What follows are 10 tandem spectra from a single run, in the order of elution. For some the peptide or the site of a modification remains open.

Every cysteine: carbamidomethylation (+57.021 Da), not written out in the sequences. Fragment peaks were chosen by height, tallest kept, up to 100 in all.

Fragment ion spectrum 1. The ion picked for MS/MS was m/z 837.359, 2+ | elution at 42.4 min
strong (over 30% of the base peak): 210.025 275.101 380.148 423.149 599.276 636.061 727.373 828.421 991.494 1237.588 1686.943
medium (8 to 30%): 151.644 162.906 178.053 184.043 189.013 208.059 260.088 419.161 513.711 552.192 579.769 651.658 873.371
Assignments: 727.373 y6; 828.421 y7 +T; 991.494 y8 +Y; 380.148 b3 +[Acetyl]-SYS; 552.192 b5 +GD; 275.101 b2-H2O; 419.161 b4-H2O; 260.088 internal SGD; 423.149 internal YSGD
Sequence: [Acetyl]-SYSGDMYTSSSYRK, probability 90%

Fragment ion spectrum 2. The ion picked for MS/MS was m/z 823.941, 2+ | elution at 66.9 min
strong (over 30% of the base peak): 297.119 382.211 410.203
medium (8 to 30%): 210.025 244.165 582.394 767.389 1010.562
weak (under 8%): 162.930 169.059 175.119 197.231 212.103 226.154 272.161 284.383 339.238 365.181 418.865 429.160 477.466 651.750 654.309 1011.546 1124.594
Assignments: 244.165 y2 +PK; 582.394 y5 +PKL; 1010.562 y9; 1124.594 y10 +N; 169.059 b2 +[Gln->pyro-Glu]-QG; 297.119 b3 +Q; 410.203 b4 +I; 226.154 y2-H2O; 339.238 y3-H2O; 382.211 a4; 212.103 internal NP; 429.160 internal PSED; 654.309 internal PSEDPK
Sequence: [Gln->pyro-Glu]-QGQIINPSEDPKLPK, probability 70%; else [Gln->pyro-Glu]-QGQIINPSEDPKIPK, probability 25%
The I/L forms fit the peaks equally well.

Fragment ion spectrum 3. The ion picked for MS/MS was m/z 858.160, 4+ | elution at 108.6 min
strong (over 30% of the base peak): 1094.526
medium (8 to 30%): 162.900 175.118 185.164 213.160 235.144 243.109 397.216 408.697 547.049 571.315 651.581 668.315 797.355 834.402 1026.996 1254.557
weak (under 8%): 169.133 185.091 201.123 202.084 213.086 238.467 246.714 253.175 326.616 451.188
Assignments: 175.118 y1 +R; 668.315 y5; 797.355 y6 +E; 1094.526 y9 +PSL; 1254.557 y10 +C; 213.160 b2 +IV; 834.402 b9; 185.164 a2; 185.091 internal PS; 201.123 internal IS; 243.109 internal NQ
Sequence: IVYGGGASEISCALAVNQAADKCPSLEQYAMR, probability 60%

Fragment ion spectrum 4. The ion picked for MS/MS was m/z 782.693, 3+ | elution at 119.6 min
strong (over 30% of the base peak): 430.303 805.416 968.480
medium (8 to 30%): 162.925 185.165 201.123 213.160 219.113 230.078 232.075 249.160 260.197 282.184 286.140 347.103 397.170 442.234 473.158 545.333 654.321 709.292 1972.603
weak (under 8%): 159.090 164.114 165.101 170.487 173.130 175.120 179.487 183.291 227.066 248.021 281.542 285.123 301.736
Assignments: 260.197 y2 +IK; 430.303 y4 +GL; 545.333 y5 +D; 805.416 y7 +ME; 968.480 y8 +Y; 213.160 b2 +IV; 442.234 b4 +ND; 185.165 a2; 230.078 internal ND; 232.075 internal CA; 286.140 internal DGL; 347.103 internal CAD
Sequence: IVNDDQSFCADIYMEDGLIK, probability 90%

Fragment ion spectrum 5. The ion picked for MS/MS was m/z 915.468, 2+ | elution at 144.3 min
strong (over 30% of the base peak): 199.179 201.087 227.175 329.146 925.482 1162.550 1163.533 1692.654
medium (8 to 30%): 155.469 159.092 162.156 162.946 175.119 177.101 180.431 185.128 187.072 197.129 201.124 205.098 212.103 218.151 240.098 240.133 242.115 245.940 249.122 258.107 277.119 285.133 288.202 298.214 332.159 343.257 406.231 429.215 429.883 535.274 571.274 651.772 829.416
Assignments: 218.151 y2 +AK; 406.231 y4 +TS; 535.274 y5 +E; 829.416 y7 +FF; 1162.550 y10 +GFE; 227.175 b2 +LL; 298.214 b3 +A; 201.124 y2-NH3; 199.179 a2; 329.146 internal AEQ
Sequence: LLAEQLGFEFFETSAK, probability 65%; else ILAEQLGFEFFETSAK, probability 25%
The I/L forms fit the peaks equally well.

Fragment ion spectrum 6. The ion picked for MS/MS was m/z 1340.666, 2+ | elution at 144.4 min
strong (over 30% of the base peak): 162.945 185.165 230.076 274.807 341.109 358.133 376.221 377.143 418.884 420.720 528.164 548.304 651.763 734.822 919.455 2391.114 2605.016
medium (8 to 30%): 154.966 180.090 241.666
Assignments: 376.221 y3 +TQK; 548.304 y5 +TA; 919.455 y8 +HAY; 185.165 a2; 377.143 internal DNF
Sequence: VIQDNFGIEEALMTTVHAYTATQK, probability 60%

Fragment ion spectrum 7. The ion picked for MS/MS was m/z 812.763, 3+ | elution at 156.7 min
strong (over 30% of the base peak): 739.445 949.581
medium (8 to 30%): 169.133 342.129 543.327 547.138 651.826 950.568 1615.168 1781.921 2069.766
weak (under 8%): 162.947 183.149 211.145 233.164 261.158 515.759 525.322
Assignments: 543.327 y5; 739.445 y7 +PV; 949.581 y9 +PL; 261.158 b2 +FL; 525.322 y5-H2O; 233.164 a2; 183.149 internal PL-CO; 211.145 internal PL; 342.129 internal PED
Sequence: FLEEFVNPLGPEDPLPVAPLSR, probability 60%

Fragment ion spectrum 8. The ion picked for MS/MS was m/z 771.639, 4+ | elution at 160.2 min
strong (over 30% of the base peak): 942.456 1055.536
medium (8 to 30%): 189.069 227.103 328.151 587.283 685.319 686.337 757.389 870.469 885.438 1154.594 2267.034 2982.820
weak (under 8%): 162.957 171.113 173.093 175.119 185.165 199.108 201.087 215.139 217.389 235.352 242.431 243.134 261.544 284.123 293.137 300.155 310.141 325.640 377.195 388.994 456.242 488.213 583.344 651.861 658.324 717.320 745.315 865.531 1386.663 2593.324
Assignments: 175.119 y1 +R; 377.195 y3 +AM; 685.319 y6 +GNH; 885.438 y8 +LS; 942.456 y9 +G; 1055.536 y10 +I; 1154.594 y11 +V; 189.069 b2 +MG; 488.213 b5 +VEA; 587.283 b6 +V; 757.389 b8 +VA; 870.469 b9 +L; 171.113 internal AV; 173.093 internal AT; 199.108 internal TP; 201.087 internal EA; 215.139 internal LE-CO; 227.103 internal PE; 243.134 internal LE; 300.155 internal VEA; 310.141 internal TPE-H2O; 328.151 internal TPE
Sequence: MGVEAVVALLEATPETSACVIGLSGNHAMR, probability 90%

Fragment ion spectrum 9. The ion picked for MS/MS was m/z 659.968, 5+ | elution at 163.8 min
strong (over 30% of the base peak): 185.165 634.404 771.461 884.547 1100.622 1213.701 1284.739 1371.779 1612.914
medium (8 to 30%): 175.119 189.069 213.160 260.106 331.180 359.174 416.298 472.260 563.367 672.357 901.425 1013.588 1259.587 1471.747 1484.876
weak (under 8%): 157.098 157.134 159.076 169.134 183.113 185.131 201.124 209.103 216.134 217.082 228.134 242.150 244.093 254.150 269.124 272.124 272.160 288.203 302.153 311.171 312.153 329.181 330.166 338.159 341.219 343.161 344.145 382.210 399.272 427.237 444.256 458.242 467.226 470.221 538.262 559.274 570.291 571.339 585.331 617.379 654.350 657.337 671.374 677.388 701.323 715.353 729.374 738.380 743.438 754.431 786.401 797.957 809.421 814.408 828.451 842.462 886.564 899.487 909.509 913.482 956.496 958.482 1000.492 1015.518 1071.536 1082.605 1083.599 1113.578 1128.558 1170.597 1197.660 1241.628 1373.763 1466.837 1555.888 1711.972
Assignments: 175.119 y1 +R; 288.203 y2 +L; 416.298 y3 +K; 563.367 y4 +F; 634.404 y5 +A; 771.461 y6 +H; 884.547 y7 +L; 1013.588 y8 +E; 1100.622 y9 +S; 1213.701 y10 +L; 1284.739 y11 +A; 399.272 y3-NH3; 617.379 y5-NH3; 754.431 y6-NH3; 1082.605 y9-H2O; 1083.599 y9-NH3; 157.098 internal VG; 157.134 internal AI-CO; 183.113 internal IS-H2O; 185.131 internal AI; 185.165 internal LV-CO; 189.069 internal MG; 201.124 internal IS; 209.103 internal HA; 213.160 internal LV; 216.134 internal SK; 217.082 internal SE; 228.134 internal GAV; 242.150 internal GLA; 254.150 internal AIS-H2O; 260.106 internal MGA; 272.160 internal AIS; 302.153 internal IMG; 312.153 internal LSE-H2O; 330.166 internal LSE; 344.145 internal IDD; 359.174 internal MGAV; 467.226 internal SELH
Sequence: TIMGAVGEAISKIDDLVGGLAALSELHAFKLR, probability 90%

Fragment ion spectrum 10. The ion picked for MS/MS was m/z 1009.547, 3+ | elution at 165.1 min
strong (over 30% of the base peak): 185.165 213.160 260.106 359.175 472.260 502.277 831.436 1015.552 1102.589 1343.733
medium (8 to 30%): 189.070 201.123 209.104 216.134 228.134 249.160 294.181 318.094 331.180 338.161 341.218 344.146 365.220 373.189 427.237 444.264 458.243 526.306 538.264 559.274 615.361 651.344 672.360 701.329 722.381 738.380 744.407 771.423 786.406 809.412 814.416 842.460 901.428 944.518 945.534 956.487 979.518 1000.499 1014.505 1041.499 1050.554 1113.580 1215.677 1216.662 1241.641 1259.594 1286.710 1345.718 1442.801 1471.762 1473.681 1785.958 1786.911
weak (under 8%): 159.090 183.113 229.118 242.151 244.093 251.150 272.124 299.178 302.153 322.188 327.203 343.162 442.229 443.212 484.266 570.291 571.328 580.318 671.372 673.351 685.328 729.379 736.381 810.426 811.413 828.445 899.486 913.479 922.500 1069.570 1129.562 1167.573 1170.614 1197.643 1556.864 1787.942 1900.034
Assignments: 294.181 y2 +FK; 365.220 y3 +A; 183.113 y3²⁺; 502.277 y4 +H; 615.361 y5 +L; 744.407 y6 +E; 831.436 y7 +S; 944.518 y8 +L; 1015.552 y9 +A; 484.266 y4-H2O; 814.416 y7-NH3; 1069.570 y10-NH3; 1197.643 b25-H2O²⁺
Sequence: TIMGAVGEAISKIDDLVGGLAALSELHAFK, probability 90%

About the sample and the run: Experimental condition: organism: Carassius carassius. Digested with trypsin. What were the spectra measured on? Q Exactive.